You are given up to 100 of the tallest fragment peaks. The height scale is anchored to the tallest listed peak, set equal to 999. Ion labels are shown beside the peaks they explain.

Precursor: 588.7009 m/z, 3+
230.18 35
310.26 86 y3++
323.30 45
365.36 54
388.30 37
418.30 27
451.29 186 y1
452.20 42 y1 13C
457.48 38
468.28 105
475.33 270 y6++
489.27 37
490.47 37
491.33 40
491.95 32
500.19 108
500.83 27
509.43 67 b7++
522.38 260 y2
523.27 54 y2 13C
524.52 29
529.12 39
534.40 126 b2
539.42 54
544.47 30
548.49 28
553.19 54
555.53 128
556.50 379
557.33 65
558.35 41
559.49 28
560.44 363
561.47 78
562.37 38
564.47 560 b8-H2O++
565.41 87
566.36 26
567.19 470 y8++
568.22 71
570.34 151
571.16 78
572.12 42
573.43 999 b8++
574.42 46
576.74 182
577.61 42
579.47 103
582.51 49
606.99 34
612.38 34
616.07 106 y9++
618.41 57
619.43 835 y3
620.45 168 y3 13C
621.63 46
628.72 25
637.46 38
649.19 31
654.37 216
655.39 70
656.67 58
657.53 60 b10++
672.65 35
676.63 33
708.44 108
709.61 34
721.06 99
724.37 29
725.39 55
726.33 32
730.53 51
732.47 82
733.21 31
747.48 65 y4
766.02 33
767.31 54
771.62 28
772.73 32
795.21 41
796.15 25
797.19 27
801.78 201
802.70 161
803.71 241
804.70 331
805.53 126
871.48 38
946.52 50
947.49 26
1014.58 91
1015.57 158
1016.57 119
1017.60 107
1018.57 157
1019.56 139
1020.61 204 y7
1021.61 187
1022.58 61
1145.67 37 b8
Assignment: TK[TMTpro]PLATTQPAK[TMTpro]
Estimated confidence: 0.99
Molecular formula: C67[13C]14H140N16[15N]4O22 | Monoisotopic mass: 1763.0802 Da | Mass error: +0.4 ppm | Share of listed intensity explained: 41% | Backbone bonds with an ion: 8 of 10 | Protein match: Microtubule-associated protein 4 (MAP4, P27816) | Taxon: Homo sapiens

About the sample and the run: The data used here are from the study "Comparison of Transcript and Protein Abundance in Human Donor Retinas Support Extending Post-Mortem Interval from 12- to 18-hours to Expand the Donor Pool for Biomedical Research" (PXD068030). Source species: Homo sapiens. Experimental condition: material: retina (macular punch inferior to fovea); mixed in multiplex: post-mortem interval 12 h and 18 h, 7 donors; fraction: high pH fraction 26% acetonitrile. Digestion of the proteins employed trypsin. Spectra were acquired by CID fragmentation; the instrument was Orbitrap Eclipse. Fragment m/z values are accurate only to about 0.5.